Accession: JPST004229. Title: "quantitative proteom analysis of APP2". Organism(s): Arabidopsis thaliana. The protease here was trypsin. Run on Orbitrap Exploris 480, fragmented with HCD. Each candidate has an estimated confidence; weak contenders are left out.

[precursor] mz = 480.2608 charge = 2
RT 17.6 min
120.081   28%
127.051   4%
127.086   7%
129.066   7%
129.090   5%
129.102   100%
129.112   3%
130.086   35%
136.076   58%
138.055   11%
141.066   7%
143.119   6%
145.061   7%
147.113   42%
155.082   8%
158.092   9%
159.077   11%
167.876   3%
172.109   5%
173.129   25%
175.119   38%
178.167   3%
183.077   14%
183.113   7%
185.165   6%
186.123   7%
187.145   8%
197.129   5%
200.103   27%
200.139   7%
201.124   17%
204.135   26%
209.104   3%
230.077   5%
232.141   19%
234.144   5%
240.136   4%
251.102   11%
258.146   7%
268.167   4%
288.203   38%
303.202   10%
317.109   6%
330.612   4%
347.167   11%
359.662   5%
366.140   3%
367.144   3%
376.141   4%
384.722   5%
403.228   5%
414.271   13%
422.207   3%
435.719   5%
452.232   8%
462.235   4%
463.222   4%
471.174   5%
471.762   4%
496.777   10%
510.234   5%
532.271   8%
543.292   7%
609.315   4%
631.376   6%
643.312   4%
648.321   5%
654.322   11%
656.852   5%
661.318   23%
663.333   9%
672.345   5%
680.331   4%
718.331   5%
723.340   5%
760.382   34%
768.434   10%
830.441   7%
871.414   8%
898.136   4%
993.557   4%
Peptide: KAVEEAQGK [very strong, 99%]
Formula: C40H70N12O15
Explained intensity: 32%
Backbone bonds with an ion: 6 of 8
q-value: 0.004
Stretches of unproven order: K1-A2, A6-Q7
Peak labels: y(1)-H2O 129.10; y(1)-NH3 130.09; y(1) 147.11; b(2)-NH3 183.11; y(2)-H2O 186.12; b(2) 200.14; y(2) 204.14; y(4) 403.23; y(5) 532.27; y(6)-H2O 643.31; y(6) 661.32; y(7) 760.38